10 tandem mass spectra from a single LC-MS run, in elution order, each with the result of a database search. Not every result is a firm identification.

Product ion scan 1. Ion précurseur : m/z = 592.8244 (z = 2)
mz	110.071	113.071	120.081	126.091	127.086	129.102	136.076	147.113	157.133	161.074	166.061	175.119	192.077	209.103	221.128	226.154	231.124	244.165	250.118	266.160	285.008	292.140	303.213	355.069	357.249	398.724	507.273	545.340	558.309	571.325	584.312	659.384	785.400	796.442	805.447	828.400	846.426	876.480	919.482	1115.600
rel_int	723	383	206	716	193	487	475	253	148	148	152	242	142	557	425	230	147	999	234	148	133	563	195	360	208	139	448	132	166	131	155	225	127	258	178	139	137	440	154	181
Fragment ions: imm H 110.071, imm F 120.081, y1-H2O 129.102, y1 147.113, y2-H2O 226.154, y2 244.165, b2-NH3 292.140, y3 357.249, y9^2+ 507.273, precursor-NH3^2+ 584.312, y7 805.447, b7 828.400, y8 876.480
Suggested sequence: K(carb)HASVFDLPK
Confidence: high
Chemical formula: C54H85N15O15 | Error: -0.6 ppm

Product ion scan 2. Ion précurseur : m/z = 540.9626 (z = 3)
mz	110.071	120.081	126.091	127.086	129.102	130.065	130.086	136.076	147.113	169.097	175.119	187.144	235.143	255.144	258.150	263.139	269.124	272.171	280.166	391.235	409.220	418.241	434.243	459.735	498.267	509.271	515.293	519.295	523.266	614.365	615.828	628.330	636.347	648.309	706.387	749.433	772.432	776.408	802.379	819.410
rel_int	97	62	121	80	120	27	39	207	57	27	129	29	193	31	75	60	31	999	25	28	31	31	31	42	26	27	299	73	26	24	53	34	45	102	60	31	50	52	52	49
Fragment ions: imm H 110.071, imm F 120.081, imm K(ac)-NH3 126.091, y1-H2O 129.102, y1-NH3 130.086, y1 147.113, y3 391.235, b7^2+ 459.735, b8^2+ 509.271, b10^2+ 615.828
Suggested sequence: RPGNWK(ac)HVVNPFK
Confidence: low

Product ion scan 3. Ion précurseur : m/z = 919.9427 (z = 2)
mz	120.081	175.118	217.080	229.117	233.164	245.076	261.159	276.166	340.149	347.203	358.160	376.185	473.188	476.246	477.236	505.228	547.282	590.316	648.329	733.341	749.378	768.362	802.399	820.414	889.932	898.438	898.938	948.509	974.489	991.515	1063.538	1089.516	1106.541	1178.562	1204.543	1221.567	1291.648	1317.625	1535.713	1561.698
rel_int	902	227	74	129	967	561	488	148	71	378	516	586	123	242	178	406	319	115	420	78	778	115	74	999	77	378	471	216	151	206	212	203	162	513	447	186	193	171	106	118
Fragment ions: imm F 120.081, y1 175.118, internal-DE-CO 217.080, internal-LD 229.117, a2 233.164, internal-DE 245.076, b2 261.159, y2 276.166, internal-LDE-H2O 340.149, y3 347.203, internal-LDE 358.160, b3 376.185, internal-DELD 473.188, y4 476.246, a4 477.236, b4 505.228, y5 547.282, y6 648.329, b6 733.341, y7 749.378, y8-H2O 802.399, y8 820.414, y9-NH3 974.489, y9 991.515, y10-NH3 1089.516, y10 1106.541, y11-NH3 1204.543, y11 1221.567, y12-NH3 1317.625, y14-NH3 1561.698
Suggested sequence: FLDELDDK(carb)ATTAEATR
Confidence: high
Chemical formula: C77H123N21O31 | Error: +0.8 ppm

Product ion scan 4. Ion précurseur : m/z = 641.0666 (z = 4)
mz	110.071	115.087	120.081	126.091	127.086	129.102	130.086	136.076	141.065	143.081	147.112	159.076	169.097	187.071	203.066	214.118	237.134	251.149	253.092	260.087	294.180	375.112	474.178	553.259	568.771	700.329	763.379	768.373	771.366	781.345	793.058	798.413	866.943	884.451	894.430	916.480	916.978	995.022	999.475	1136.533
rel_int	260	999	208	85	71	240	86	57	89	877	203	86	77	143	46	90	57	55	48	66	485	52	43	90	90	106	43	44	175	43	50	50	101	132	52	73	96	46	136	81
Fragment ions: -
Suggested sequence: unassigned

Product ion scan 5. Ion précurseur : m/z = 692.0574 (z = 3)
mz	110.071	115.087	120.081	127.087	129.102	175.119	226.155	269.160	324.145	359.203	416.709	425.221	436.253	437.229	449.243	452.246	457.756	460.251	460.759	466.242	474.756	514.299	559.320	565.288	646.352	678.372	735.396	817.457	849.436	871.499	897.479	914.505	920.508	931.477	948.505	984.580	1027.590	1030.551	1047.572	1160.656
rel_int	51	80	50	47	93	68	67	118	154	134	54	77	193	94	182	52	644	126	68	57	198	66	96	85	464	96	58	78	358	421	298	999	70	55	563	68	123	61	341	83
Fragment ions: imm H 110.071, y1 175.119, internal-PK(carb) 269.160, b2 324.145, y3 359.203, b7-NH3^2+ 416.709, b7^2+ 425.221, b3 437.229, y8-NH3^2+ 449.243, y8^2+ 457.756, y4 460.251, b8-NH3^2+ 466.242, b8^2+ 474.756, y9^2+ 514.299, y5 559.320, b4 565.288, y6 646.352, b5 678.372, b6 735.396, y7 817.457, b7 849.436, y8-NH3 897.479, y8 914.505, a8 920.508, b8-NH3 931.477, b8 948.505, y9 1027.590, b9-NH3 1030.551, b9 1047.572, b10 1160.656
Suggested sequence: WHLQLGNVVIPK(carb)SVTPSR
Confidence: high
Chemical formula: C94H152N28O25 | Error: +1.0 ppm

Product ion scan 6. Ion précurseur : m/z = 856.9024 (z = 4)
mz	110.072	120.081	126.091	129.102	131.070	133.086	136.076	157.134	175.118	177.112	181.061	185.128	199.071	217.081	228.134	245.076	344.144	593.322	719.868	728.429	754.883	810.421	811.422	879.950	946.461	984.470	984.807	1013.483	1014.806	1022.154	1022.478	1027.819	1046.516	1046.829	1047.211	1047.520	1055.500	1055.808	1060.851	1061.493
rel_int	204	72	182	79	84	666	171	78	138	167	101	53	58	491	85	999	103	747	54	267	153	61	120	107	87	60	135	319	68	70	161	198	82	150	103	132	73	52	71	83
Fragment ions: -
Suggested sequence: no peptide assigned

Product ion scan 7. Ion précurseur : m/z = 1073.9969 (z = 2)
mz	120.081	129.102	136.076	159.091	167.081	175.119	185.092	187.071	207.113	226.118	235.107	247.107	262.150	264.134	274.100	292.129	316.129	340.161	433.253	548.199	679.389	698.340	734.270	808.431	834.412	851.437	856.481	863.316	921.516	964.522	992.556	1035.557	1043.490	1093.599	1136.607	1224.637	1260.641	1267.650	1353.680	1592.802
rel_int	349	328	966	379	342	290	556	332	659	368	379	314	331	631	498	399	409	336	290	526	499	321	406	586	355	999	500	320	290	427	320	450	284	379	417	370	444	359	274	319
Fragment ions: imm F 120.081, imm Y 136.076, imm W 159.091, y1 175.119, internal-GE 187.071, y2 262.150, a2 264.134, b2 292.129, internal-EW 316.129, y3 433.253, b5-NH3 548.199, y5 679.389, y7-NH3 834.412, y7 851.437, b7-NH3 863.316, y8 964.522, y9 1035.557, y10 1136.607, y11 1267.650
Suggested sequence: QYSGEWEMTAIGDFVK(carb)SR
Confidence: high
Chemical formula: C94H139N25O31S | Error: +0.1 ppm

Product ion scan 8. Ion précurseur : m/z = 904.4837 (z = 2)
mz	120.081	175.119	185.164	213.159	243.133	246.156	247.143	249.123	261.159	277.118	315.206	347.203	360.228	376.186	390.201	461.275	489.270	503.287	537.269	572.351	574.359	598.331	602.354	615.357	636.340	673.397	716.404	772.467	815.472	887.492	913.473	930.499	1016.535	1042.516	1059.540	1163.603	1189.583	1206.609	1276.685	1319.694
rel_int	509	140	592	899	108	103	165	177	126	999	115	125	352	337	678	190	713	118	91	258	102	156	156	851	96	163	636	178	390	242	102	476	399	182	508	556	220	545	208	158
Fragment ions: imm F 120.081, y1 175.119, a2 185.164, b2 213.159, internal-EL 243.133, y2 246.156, internal-VF 247.143, internal-FE-CO 249.123, internal-LF 261.159, internal-FE 277.118, y3 347.203, b3 360.228, internal-VFE 376.186, internal-FEL 390.201, a4 461.275, b4 489.270, internal-FELF 537.269, a5 574.359, y5-NH3 598.331, b5 602.354, y5 615.357, y6 716.404, y7 815.472, y8-NH3 913.473, y8 930.499, y9-NH3 1042.516, y9 1059.540, y10-NH3 1189.583, y10 1206.609, y11 1319.694
Suggested sequence: IVFELFEDVTPK(carb)TAR
Confidence: high
Chemical formula: C83H130N20O25 | Error: +0.7 ppm

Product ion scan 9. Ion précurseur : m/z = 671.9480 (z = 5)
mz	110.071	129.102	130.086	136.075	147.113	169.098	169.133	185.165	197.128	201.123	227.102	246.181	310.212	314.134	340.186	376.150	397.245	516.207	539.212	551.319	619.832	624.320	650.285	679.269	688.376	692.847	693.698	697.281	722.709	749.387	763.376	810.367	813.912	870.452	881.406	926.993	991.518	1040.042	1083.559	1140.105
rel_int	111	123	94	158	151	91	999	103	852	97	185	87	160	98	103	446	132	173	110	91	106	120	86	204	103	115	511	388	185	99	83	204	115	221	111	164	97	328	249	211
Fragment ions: imm H 110.071, y1-H2O 129.102, y1-NH3 130.086, imm Y 136.075, y1 147.113, internal-AP 169.098, internal-PV-CO 169.133, internal-PV 197.128, internal-IS 201.123, internal-PE 227.102, y2 246.181, internal-PVI 310.212, internal-SPE 314.134, internal-PEI 340.186, b3 376.150, internal-PVIS 397.245, b4 539.212, y5 551.319, y10^2+ 624.320, b6-H2O 679.269, y6 688.376, y11^2+ 692.847, y17^3+ 693.698, b6 697.281, y18^3+ 722.709, y12^2+ 749.387, b7 810.367, y13^2+ 813.912, y14^2+ 870.452, b8 881.406, y15^2+ 926.993, y16^2+ 991.518, y17^2+ 1040.042, y18^2+ 1083.559, y19^2+ 1140.105
Suggested sequence: PYDYSALAPVISPEIIELHHDK(ac)HHAAYVK
Confidence: very high
Chemical formula: C156H231N39O44 | Error: -0.0 ppm | Specificity: one end was not made by the enzyme

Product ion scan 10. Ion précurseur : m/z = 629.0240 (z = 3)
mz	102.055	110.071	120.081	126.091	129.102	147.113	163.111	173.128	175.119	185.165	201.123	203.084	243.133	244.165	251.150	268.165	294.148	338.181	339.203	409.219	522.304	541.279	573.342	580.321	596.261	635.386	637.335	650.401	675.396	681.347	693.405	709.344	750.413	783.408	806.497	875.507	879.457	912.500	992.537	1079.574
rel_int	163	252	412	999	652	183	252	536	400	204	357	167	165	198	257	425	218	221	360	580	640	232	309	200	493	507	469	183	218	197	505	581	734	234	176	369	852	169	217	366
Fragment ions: imm E 102.055, imm H 110.071, internal-IS-CO 173.128, y1 175.119, internal-IS 201.123, internal-IE 243.133, y2 338.181, y3 409.219, y4 522.304, b5 580.321, y5 635.386, b6-H2O 675.396, b6 693.405, y6 750.413, b8-H2O 875.507, y7 879.457, y8 992.537, y9 1079.574
Suggested sequence: K(carb)HGLTIISIEDLIAYR
Confidence: moderate
Other candidates: (carb)-KHGLTIISIEDLIAYR (very low)
Positional isomers that this scan does not fully resolve.

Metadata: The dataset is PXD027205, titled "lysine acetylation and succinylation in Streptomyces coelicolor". Species: Streptomyces coelicolor. The study maps lysine acetylation and succinylation in Streptomyces coelicolor and tests how deleting the sirtuin-type deacylases CobB1 and CobB2 changes them. Wild type was profiled for the acetylome, and wild type, ∆SccobB1 and ∆SccobB2 were quantified in three biological replicates after antibody enrichment of acetylated or succinylated peptides. Mycelium from TSB with 50 mM glucose was lysed in urea buffer with deacetylase inhibitors, TCA-precipitated and trypsin-digested. Acetyl- or succinyl-lysine peptides were enriched with antibody beads and run by nanoLC-MS/MS, data-dependent top 20, on a Q Exactive Orbitrap. Conditions of this sample: strain: M145; material: mycelium cells; medium: TSB with 50 mM glucose; time: log phase, 2 days. Proteins were digested with trypsin. The instrument was Q Exactive HF-X, and the fragmentation method was HCD.